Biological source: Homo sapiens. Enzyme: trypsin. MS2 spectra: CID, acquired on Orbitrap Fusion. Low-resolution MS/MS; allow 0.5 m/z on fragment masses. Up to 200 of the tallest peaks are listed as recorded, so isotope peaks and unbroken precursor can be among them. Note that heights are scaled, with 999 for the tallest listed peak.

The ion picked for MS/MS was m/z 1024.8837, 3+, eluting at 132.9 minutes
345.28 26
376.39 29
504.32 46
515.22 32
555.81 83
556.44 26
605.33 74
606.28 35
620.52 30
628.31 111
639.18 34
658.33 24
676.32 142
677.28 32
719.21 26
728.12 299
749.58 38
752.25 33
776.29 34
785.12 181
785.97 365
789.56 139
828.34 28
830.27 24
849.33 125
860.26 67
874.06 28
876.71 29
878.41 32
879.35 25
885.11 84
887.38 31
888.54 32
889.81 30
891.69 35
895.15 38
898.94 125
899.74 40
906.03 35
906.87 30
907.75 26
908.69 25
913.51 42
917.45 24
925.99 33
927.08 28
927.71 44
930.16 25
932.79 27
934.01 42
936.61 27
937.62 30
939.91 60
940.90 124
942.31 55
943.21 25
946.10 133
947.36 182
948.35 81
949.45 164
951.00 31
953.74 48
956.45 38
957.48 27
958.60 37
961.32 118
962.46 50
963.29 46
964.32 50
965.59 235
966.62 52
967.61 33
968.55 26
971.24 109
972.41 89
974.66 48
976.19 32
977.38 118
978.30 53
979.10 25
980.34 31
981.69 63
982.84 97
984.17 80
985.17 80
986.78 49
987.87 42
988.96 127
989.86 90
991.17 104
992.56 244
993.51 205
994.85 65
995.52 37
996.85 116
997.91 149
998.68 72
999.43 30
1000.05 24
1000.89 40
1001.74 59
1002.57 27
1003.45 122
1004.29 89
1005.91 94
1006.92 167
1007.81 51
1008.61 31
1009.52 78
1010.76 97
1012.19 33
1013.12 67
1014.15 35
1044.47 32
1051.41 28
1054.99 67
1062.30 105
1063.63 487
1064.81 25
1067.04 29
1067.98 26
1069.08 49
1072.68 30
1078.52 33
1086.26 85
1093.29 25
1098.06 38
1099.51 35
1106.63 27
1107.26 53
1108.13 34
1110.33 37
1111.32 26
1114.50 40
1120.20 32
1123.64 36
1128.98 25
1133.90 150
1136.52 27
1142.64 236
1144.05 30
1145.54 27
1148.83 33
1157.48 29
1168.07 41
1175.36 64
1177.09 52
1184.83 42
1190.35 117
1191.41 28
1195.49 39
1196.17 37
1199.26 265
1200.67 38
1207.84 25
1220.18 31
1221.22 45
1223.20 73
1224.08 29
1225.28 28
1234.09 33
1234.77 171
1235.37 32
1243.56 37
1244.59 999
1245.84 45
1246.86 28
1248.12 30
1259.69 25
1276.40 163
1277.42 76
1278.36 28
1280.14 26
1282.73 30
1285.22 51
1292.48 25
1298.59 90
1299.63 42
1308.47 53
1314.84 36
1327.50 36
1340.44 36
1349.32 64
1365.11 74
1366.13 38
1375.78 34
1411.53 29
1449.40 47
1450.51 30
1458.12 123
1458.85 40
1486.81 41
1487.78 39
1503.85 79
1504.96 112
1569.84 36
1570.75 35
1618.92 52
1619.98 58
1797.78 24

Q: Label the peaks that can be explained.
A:
mz,ion
515.22,b(3)
555.81,b(8)^2
605.33,y(3)
606.28,y(3) iso1
628.31,b(4)
676.32,y(4)
677.28,y(4) iso1
728.12,b(11)^2
785.12,b(12)^2
789.56,y(5)
849.33,b(13)^2
898.94,b(14)^2
947.36,y(7)
948.35,y(7) iso1
949.45,b(15)^2
977.38,b(7)-H2O
978.30,b(7)-H2O iso1
995.52,b(7)
996.85,b(16)-H2O^2
1005.91,b(16)^2
1062.30,y(8)
1063.63,b(17)^2
1133.90,b(19)-NH3^2 or b(19)-H2O^2
1142.64,b(19)^2
1199.26,b(20)^2
1234.77,b(21)^2

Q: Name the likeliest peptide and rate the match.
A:
1) [+229.1629]-DLGLPNRDQTDDQVTIDSALATQK[+229.1629], 0.99

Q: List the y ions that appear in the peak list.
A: y3, y4, y5, y7 and y8.

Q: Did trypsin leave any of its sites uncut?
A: 1 found, after R7.